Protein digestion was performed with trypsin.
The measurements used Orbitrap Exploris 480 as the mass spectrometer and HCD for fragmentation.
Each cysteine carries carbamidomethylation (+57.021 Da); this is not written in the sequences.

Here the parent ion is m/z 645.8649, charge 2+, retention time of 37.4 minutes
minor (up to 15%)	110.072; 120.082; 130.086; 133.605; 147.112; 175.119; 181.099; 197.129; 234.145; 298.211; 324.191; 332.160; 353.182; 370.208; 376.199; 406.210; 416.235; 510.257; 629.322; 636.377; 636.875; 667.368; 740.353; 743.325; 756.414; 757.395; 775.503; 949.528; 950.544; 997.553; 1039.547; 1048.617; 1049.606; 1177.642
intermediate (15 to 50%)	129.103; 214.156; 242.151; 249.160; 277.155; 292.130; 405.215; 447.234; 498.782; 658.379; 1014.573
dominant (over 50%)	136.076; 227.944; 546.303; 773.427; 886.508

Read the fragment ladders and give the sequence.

Precursor at m/z 645.8649 and 2+, hence neutral mass 1289.715 Da.

y ladder from the C-terminus, baseline water + proton = 19.018:
y1 175.119: +156.101 = R
y3 376.199: +201.080 = a gap consistent with N + S
y4 447.234: +71.035 = A
y5 546.303: +99.069 = V
y7 773.427: +227.124 = a gap consistent with A + R, or L/I + N, or Q + V
y8 886.508: +113.081 = L/I
y9 1014.573: +128.065 = Q
y10 1177.642: +163.069 = Y
The last y ion falls 113.08 short of MH+, which corresponds to L/I

The b-ion series, read from the N-terminus, with a start of 1.007 (one proton):
b2 277.155: +276.148 = a gap consistent with L/I + Y
b3 405.215: +128.060 = Q

Sequence with mass gaps: LYQL(227.124 Da)VA(201.080 Da)R. Mass does not tell L from I, so L stands for either.

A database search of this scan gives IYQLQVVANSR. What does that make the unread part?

QV weighs 227.127, for the gap of 227.124.
NS weighs 201.075, for the gap of 201.080.
Total: 1289.709 Da calculated, 1289.715 Da from the precursor.

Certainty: 0.99
Fragment ions: imm. Y 136.076; y1+ 175.119; internal-QL-CO 214.156; internal-QL 242.151; a2+ 249.160; b2+ 277.155; internal-YQ 292.130; internal-QLQ 370.208; y3+ 376.199; b3+ 405.215; y4+ 447.234; y9-H2O++ 498.782; y5+ 546.303; b5-NH3+ 629.322; y7-NH3+ 756.414; y7+ 773.427; y8+ 886.508; y9-NH3+ 997.553; y9+ 1014.573; y10+ 1177.642